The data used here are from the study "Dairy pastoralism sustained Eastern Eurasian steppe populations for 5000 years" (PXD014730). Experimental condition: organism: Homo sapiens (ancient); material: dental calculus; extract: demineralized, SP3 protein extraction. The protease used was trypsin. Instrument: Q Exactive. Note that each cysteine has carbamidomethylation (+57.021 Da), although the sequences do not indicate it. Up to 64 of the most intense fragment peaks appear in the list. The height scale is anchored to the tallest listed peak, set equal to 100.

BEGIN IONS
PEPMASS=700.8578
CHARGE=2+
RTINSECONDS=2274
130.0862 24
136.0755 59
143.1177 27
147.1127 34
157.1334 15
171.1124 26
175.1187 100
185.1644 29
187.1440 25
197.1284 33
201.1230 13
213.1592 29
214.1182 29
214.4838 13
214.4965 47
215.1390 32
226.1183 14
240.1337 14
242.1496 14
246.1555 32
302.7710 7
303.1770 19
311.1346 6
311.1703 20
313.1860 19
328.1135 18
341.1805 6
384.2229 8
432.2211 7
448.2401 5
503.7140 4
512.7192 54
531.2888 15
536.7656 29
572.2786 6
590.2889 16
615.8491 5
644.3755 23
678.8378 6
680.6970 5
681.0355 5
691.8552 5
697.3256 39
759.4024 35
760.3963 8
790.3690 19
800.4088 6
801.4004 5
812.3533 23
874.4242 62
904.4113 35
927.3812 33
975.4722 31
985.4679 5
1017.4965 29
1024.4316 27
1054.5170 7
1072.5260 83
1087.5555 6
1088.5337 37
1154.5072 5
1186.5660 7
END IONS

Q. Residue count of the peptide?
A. Peptide length = 12 residues.

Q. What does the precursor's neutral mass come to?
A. In daltons, 1399.701, from (m/z − 1.00728) × 2.

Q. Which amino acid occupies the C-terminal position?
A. R, that is, arginine.

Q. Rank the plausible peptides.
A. LTNPTN[+0.9840]DIVEQR
Confidence: 99%

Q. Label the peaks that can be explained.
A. 175.1187 (y1), 187.1440 (a2), 197.1284 (b2-H2O), 215.1390 (b2), 303.1770 (y2), 311.1703 (b3-H2O), 432.2211 (y3), 531.2888 (y4), 536.7656 (y9 2+), 644.3755 (y5), 691.8552 (precursor-H2O 2+), 759.4024 (y6), 874.4242 (y7), 975.4722 (y8), 1054.5170 (y9-H2O), 1072.5260 (y9), 1186.5660 (y10)

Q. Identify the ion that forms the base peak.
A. The ion at m/z 175.1187 is y1, corresponding to the last residue (R), charge 1+.

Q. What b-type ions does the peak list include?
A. b2.

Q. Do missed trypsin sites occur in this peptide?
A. No, none.